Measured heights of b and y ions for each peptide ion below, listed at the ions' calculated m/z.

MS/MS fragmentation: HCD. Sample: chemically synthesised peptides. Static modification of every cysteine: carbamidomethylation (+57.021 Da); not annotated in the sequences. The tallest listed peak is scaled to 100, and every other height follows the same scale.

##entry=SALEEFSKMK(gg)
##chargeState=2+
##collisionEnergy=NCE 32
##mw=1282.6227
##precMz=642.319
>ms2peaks
159.076(49) (b_2)
261.156(56) (y_1)
272.160(48) (b_3)
392.196(62) (y_2)
401.203(25) (b_4)
520.291(44) (y_3)
530.246(13) (b_5)
607.323(77) (y_4)
754.392(100) (y_5)
883.434(94) (y_6)
1012.477(80) (y_7)
1023.482(13) (b_9)
1125.561(16) (y_8)
//

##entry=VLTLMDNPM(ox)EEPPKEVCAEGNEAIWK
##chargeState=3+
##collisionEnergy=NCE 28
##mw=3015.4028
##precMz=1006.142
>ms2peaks
147.113(18) (y_1)
213.160(100) (b_2)
314.207(90) (b_3)
333.192(96) (y_2)
427.292(18) (b_4)
446.276(19) (y_3)
517.313(22) (y_4)
646.356(9) (y_5)
673.359(10) (b_6)
817.420(36) (y_7)
864.425(90) (y_15^2)
920.447(22) (b_16^2)
946.463(22) (y_8)
1000.462(30) (b_17^2)
1017.500(18) (y_9)
1115.511(42) (y_19^2)
1177.531(35) (y_10)
1230.046(17) (y_21^2)
1276.599(16) (y_11)
1295.567(15) (y_22^2)
1352.109(10) (y_23^2)
1727.842(29) (y_15)
//

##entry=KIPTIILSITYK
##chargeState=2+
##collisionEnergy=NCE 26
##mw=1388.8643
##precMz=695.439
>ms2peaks
147.113(2) (y_1)
242.186(26) (b_2)
310.176(3) (y_2)
411.224(2) (y_3)
553.371(2) (b_5)
574.850(100) (y_10^2)
611.340(8) (y_5)
631.392(13) (y_11^2)
724.424(8) (y_6)
837.508(12) (y_7)
950.592(10) (y_8)
1051.640(8) (y_9)
1148.693(99) (y_10)
1261.777(4) (y_11)
//

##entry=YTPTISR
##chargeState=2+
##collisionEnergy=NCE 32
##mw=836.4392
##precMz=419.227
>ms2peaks
175.119(20) (y_1)
262.151(6) (y_2)
265.118(7) (b_2)
287.171(35) (y_5^2)
337.695(1) (y_6^2)
362.171(2) (b_3)
375.235(21) (y_3)
476.283(47) (y_4)
573.336(100) (y_5)
674.383(4) (y_6)
//